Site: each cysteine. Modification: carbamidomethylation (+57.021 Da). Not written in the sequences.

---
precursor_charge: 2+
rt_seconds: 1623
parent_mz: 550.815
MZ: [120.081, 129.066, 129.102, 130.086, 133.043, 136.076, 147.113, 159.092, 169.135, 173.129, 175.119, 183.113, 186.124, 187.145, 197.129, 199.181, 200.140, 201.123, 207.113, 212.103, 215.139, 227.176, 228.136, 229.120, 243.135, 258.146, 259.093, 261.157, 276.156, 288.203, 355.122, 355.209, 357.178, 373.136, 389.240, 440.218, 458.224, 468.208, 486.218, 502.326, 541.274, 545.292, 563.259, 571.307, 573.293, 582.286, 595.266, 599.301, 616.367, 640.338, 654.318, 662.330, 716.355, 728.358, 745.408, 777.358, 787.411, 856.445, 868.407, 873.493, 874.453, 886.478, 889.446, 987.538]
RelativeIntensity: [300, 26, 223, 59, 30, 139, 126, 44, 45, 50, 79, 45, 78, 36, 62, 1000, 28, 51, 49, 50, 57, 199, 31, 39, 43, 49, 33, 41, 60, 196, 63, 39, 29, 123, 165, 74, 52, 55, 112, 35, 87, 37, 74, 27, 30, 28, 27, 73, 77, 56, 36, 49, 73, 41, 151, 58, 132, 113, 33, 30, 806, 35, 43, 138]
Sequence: LIEENILEK, firm
Monoisotopic mass: 1099.6125 Da; Matched intensity: 60%; Bond coverage: 8 of 8; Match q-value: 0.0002; Precursor neutral mass: 1099.615 Da
Interpreted peaks:
129.102 → y1-H2O
130.086 → y1-NH3
147.113 → y1
199.181 → a2
200.140 → NI-CO internal
215.139 → IE-CO internal
227.176 → b2
228.136 → NI internal
243.135 → IE internal
258.146 → y2-H2O
259.093 → EE internal
276.156 → y2
357.178 → ENI internal
373.136 → EEN internal
389.240 → y3
486.218 → IEEN internal
502.326 → y4
571.307 → a5
599.301 → b5
616.367 → y5
745.408 → y6
856.445 → y7-H2O
874.453 → y7
987.538 → y8
Apparently also in the isolation window: LSNQPNLVFVGEHAK [z=3] - b2 201.123, y3 355.209, y5 541.274, y6 640.338, b6 654.318, y7 787.411, y8 886.478

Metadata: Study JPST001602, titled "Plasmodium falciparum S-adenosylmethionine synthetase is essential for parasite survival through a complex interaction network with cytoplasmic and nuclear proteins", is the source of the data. The sample: organism: Plasmodium falciparum; strain: NF54; extract: streptavidin pull-down of biotinylated proteins; method: nanoLC-MS/MS Orbitrap Exploris 480 DDA positive mode. Proteolytic enzyme: trypsin. Fragmentation = HCD.